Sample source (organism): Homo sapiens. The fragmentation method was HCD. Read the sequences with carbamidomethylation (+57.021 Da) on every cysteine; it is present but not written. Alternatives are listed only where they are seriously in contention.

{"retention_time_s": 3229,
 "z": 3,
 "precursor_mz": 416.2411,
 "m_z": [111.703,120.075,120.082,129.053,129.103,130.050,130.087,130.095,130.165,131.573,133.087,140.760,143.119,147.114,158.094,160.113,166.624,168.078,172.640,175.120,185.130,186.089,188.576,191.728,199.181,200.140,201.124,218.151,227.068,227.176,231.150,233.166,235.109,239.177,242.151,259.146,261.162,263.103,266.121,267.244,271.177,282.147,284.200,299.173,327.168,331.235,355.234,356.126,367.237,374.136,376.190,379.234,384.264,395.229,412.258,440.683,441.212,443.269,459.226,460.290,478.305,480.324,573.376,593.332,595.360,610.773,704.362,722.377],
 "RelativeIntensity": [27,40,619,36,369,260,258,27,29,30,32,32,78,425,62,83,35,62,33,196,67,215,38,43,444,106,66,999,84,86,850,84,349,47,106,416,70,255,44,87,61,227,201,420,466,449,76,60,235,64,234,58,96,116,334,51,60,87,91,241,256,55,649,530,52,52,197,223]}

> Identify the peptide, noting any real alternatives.
LLQGLEDFIAK (99%)

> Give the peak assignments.
immonium F	120.082
y1-18	129.103
y1-17	130.087
y1	147.114
a2	199.181
y2-18	200.140
y2-17	201.124
y2	218.151
b2	227.176
int(LQG)	299.173
y3	331.235
b3	355.234
int(DFI)	376.190
a4	384.264
b4-17	395.229
b4	412.258
y4	478.305
y5	593.332
y6-18	704.362
y6	722.377

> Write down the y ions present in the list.
y1, y2, y3, y4, y5 and y6.

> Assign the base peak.
mz=218.151; ion=y2; description=the last 2 residues (AK), charge 1+

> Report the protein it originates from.
Cytochrome P450 2A6 (CYP2A6, P11509), residues 240 to 250; it is shared, with other genes numbering 1.